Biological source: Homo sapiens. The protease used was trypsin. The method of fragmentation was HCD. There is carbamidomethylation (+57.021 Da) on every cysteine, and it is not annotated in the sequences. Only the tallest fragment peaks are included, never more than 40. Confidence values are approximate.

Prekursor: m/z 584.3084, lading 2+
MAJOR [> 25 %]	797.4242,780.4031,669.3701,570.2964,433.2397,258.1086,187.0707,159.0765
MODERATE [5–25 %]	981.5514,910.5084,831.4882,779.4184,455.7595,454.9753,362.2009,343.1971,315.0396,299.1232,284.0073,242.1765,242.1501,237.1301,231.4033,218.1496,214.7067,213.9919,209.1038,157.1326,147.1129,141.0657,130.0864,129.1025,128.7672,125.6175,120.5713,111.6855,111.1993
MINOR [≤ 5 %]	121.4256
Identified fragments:
147.1129: y1
218.1496: y2
362.2009: y4
433.2397: y5
570.2964: y6
669.3701: y7
797.4242: y8
910.5084: y9
455.7595: y9++
981.5514: y10
187.0707: b2
258.1086: b3
129.1025: y1-H2O
130.0864: y1-NH3
779.4184: y8-H2O
780.4031: y8-NH3
159.0765: a2
209.1038: int HA
242.1501: int LQ
Sequence: GQ(+0.98)ALQVHAGSAK (high, 99%)
Chemical formula: C49H82N16O17
Matched intensity: 80%
Cleavages seen: 9 of 11
Protein: Peroxisomal 2,4-dienoyl-CoA reductase [(3E)-enoyl-CoA-producing] (DECR2, Q9NUI1)
Location: 171-182
Taxon: Homo sapiens
Observed mass: 1166.602 Da